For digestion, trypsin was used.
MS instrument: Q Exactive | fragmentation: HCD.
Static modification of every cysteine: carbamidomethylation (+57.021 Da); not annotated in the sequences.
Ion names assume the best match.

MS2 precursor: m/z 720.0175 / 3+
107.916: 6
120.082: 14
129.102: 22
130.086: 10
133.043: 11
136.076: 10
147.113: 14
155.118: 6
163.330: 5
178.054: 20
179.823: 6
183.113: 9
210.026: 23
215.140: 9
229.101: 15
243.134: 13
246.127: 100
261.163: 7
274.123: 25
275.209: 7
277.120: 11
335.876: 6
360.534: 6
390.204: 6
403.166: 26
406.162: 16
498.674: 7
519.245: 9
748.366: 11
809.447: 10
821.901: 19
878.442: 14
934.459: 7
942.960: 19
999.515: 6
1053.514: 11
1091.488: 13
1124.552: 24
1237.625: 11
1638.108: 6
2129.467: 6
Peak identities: 147.11 (y1 +K), 275.21 (y2 +K), 809.45 (y6), 1053.51 (y8 +ED), 1124.55 (y9 +A), 1237.63 (y10 +L), 748.37 (y12++ +EE), 821.90 (y13++ +F), 878.44 (y14++ +L), 942.96 (y15++ +E), 999.52 (y16++ +L), 274.12 (b2 +CL), 403.17 (b3 +E), 129.10 (y1-H2O), 130.09 (y1-NH3), 934.46 (y15-NH3++), 133.04 (a1), 246.13 (a2), 215.14 (int(LE-CO)), 243.13 (int(LE)), 277.12 (int(FE)), 390.20 (int(ELF)), 406.16 (int(FEE)), 519.25 (int(ELFE)), 120.08 (imm. F), 136.08 (imm. Y)
Peptide: CLELFEELAEDKENYKK
Confidence: very high, 99%
Alternatives: nothing close
Formula: C95H148N22O33S; Calculated monoisotopic mass: 2157.0300 Da; Share of listed intensity explained: 75%; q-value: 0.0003; Order taken from the database: E10-D11, K12-Y15